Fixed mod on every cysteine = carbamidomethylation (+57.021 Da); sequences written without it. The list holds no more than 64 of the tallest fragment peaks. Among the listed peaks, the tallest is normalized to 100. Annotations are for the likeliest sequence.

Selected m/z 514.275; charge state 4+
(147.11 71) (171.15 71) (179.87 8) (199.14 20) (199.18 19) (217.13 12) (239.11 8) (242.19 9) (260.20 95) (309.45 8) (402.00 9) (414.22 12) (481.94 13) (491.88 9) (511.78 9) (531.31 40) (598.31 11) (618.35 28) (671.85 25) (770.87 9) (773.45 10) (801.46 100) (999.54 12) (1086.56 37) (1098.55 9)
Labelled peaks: 147.11 = y1 +K, 260.20 = y2 +I, 531.31 = y5 +AEA, 773.45 = y7 +EI, 999.54 = y9 +PE, 1086.56 = y10 +S, 242.19 = y2-H2O, 239.11 = int TH
Candidate peptides:
1. GTTTHTLAGKSPEEIAEAIK (prob. 90%)
Mods: none; Molecular formula: C88H148N24O32; Share of listed intensity explained: 43%; Protein: Methyl-accepting transducer domain-containing protein (NVIE_028690, A0A060HKV1); Position in protein: 6-25; Neutral mass: 2053.071 Da

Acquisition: The sample was obtained from Nitrososphaera viennensis EN76. Conditions of this sample: strain: EN76; material: cells; treatment: copper limitation (TETA chelator); time: 13 days; extract: TRIzol protein extract. Proteins were proteolysed with trypsin. Instrument for these spectra: Q Exactive Plus. Multiply charged fragments may be listed at their singly charged m/z, since the data were charge-deconvoluted.